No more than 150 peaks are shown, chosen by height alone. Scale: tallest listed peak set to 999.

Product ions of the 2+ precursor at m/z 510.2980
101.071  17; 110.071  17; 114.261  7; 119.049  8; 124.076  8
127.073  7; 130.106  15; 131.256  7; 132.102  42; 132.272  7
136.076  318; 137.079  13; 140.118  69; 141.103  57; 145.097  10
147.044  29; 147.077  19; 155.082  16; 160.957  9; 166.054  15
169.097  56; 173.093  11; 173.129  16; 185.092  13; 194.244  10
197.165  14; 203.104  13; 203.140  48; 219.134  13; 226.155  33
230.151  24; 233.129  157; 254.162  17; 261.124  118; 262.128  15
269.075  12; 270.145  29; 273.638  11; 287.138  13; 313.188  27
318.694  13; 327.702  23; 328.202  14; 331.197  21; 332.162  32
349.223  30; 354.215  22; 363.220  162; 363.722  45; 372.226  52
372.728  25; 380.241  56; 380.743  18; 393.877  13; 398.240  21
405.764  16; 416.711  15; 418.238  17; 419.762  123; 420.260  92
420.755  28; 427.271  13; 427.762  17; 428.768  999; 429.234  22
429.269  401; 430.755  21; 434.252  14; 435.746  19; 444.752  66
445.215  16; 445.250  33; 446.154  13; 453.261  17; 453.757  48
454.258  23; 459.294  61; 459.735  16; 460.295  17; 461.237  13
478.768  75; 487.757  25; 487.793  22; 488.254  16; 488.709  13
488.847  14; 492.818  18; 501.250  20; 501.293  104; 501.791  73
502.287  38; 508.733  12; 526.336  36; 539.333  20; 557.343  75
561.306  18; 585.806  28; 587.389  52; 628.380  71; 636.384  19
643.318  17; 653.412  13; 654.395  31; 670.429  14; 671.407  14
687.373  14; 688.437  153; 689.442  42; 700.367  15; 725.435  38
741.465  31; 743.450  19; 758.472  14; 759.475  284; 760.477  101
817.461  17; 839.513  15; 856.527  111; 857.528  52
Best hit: YPATKKQAL
Confidence: 99%
Precursor mass error: +0.3 ppm
Share of listed intensity explained: 70%
Backbone bonds with an ion: 8 of 8
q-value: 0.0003
From protein: Rab3 GTPase-activating protein non-catalytic subunit (RAB3GAP2, Q9H2M9)
Organism: Homo sapiens
Observed mass: 1018.581 Da
Stretches of unproven order: none
Fragment assignments: 101.071 imm Q, 132.102 y1, 136.076 imm Y, 137.079 imm Y M+1, 141.103 int(PA-CO), 145.097 int(AT-CO), 155.082 int(AT-H2O), 169.097 int(PA), 173.093 int(AT), 203.140 y2, 230.151 y4 2+, 233.129 a2, 261.124 b2, 262.128 b2 M+1, 270.145 int(PAT), 313.188 y3-H2O, 331.197 y3, 332.162 b3, 380.241 y7 2+, 380.743 y7 2+ M+1, 398.240 int(PATK), 419.762 y8-H2O 2+, 420.260 y8-H2O 2+ M+1, 428.768 y8 2+, 429.269 y8 2+ M+1, 435.746 b8-H2O 2+, 444.752 b8 2+, 445.250 b8 2+ M+1, 459.294 y4, 460.295 y4 M+1, 501.293 precursor-H2O 2+, 501.791 precursor-H2O 2+ M+1, 526.336 int(PATKK), 561.306 b5, 587.389 y5, 654.395 int(PATKKQ), 670.429 y6-H2O, 671.407 y6-NH3, 688.437 y6, 689.442 y6 M+1, 741.465 y7-H2O, 759.475 y7, 760.477 y7 M+1, 817.461 b7, 856.527 y8, 857.528 y8 M+1

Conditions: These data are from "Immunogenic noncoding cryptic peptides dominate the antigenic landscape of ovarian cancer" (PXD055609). The sample was obtained from Homo sapiens. Tumor tissue or ascites cells lysed in detergent buffer, precleared on Protein A-Sepharose, HLA class I-peptide complexes immunoaffinity-enriched, peptides eluted with 1% TFA and C18 stage-tip purified; LC-MS/MS on Orbitrap Eclipse, searched against RNA-seq-derived noncoding database. Sample details: clinical group: metastatic ovarian cancer; extract: HLA class I immunopeptidome. Measurement was carried out with no protease digestion. Precursors were fragmented using HCD; instrument: Orbitrap Eclipse.